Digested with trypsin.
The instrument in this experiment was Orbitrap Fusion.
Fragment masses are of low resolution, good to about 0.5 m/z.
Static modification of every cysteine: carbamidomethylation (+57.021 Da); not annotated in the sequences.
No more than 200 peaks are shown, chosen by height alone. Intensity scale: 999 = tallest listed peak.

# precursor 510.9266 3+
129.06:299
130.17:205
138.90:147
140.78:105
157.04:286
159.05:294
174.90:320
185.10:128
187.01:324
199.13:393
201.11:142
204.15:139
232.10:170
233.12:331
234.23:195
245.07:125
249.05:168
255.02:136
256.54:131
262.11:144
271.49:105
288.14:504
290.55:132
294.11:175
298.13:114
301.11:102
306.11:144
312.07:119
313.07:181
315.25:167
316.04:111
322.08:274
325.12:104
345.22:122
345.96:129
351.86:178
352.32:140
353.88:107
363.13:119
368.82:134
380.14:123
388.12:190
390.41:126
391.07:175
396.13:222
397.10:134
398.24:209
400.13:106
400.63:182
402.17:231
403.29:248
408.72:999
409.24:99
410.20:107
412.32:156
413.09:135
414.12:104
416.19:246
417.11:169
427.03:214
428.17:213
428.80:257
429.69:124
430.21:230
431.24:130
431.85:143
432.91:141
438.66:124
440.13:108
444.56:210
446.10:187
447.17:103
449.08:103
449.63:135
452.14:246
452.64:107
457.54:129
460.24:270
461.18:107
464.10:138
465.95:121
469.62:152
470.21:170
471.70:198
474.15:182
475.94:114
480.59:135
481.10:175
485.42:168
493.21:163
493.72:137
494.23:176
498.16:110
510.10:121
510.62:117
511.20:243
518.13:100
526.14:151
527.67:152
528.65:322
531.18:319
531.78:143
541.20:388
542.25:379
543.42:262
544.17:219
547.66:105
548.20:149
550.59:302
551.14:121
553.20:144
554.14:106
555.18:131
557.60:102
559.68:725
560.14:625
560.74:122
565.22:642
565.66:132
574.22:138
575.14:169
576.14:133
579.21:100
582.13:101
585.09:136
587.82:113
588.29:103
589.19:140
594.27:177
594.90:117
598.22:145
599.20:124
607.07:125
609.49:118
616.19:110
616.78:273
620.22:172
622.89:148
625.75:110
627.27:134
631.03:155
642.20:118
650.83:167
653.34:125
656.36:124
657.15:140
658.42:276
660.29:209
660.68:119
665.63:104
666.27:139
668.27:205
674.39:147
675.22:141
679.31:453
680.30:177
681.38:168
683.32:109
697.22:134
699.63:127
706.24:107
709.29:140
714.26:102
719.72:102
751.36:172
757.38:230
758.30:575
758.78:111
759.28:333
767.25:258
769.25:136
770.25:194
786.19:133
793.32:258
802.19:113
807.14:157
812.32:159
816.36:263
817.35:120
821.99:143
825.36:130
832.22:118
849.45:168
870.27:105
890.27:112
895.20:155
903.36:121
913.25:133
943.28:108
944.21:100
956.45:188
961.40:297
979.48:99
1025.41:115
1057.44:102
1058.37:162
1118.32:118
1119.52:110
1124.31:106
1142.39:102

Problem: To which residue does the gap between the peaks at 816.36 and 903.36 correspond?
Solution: gap=87.00; residue=serine (S); residue mass=87.03

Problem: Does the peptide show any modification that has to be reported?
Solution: No, none.

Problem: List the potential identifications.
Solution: GEIIGTGSHNYQVR
ID confidence: firm
Runners-up: none close

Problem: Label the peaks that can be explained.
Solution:
174.90	y1
402.17	y3
565.22	y4
679.31	y5
816.36	y6
408.72	y6(2+)
903.36	y7
531.18	y9(2+)
559.68	y10(2+)
187.01	b2
470.21	b5
680.30	y5 M+1
817.35	y6 M+1

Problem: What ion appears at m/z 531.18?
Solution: The peak at m/z 531.18 is assigned to y9(2+), which represents the last 9 residues (TGSHNYQVR), charge 2+.